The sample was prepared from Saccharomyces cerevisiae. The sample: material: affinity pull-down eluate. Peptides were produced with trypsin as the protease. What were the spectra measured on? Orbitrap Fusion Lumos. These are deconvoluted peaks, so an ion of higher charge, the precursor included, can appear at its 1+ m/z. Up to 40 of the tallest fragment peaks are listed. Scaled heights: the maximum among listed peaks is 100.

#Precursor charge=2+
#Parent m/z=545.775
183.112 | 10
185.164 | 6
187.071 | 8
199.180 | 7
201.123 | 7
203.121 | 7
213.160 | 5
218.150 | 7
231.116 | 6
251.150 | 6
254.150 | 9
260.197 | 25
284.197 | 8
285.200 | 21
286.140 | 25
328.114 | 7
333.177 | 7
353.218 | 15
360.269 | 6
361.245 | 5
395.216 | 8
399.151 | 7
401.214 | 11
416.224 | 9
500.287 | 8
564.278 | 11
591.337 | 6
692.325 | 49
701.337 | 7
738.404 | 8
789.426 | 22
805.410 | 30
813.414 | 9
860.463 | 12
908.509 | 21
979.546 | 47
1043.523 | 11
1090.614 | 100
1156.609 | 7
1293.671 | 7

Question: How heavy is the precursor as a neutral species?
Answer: 1089.535 Da, found by subtracting 1.00728 from the m/z and multiplying the difference by 2.

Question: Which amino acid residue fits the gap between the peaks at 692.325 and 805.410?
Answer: With a residue mass of 113.084, leucine or isoleucine (L/I) matches the gap of 113.085.

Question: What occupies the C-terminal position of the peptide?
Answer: Lysine, written K.

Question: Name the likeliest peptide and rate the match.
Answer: ADVLFPDDAK (near certain, 99%)

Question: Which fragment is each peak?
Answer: b2 = 187.071, y2-NH3 = 201.123, y2 = 218.150, b3 = 286.140, int(PDD) = 328.114, y3 = 333.177, int(PDDA) = 399.151, y6 = 692.325, y7 = 805.410